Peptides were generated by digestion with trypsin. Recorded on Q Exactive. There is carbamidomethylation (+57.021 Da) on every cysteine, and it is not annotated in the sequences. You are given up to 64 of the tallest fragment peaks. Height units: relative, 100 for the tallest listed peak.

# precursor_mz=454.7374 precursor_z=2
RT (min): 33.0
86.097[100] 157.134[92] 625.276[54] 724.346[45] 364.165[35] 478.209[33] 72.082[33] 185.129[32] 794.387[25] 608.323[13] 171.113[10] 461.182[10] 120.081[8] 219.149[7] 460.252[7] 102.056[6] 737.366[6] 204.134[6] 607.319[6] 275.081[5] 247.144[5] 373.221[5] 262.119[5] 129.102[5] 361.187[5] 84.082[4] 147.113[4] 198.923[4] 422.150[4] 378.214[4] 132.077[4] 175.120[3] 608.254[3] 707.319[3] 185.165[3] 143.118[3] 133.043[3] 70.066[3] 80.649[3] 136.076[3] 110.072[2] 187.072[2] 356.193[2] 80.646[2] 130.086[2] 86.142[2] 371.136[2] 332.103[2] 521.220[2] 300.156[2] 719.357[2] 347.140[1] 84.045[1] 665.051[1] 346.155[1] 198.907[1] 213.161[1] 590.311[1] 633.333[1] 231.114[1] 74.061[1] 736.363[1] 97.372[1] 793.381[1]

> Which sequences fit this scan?
AIVFNCGK
Confidence: 99%

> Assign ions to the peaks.
72.082	V immonium
84.082	K-NH3 immonium
86.097	L/I immonium
120.081	F immonium
129.102	y1-H2O
130.086	y1-NH3
133.043	C(cam) immonium
147.113	y1
157.134	a2
185.129	b2
185.165	internal IV-CO
204.134	y2
213.161	internal IV
219.149	internal VF-CO
247.144	internal VF
262.119	internal FN
275.081	internal NC
332.103	internal NCG
346.155	y3-H2O
347.140	y3-NH3
361.187	internal VFN
364.165	y3
422.150	internal FNC
461.182	y4-NH3
478.209	y4
521.220	internal VFNC
608.254	y5-NH3
625.276	y5
707.319	y6-NH3
724.346	y6
Likely interfering peptide: LGEFSPTR, 2+, precursor 453.74. Ions: b2 171.113, y1 175.120, b3 300.156, y3 373.221, y4 460.252, y5 607.319, y6 736.363, y7 793.381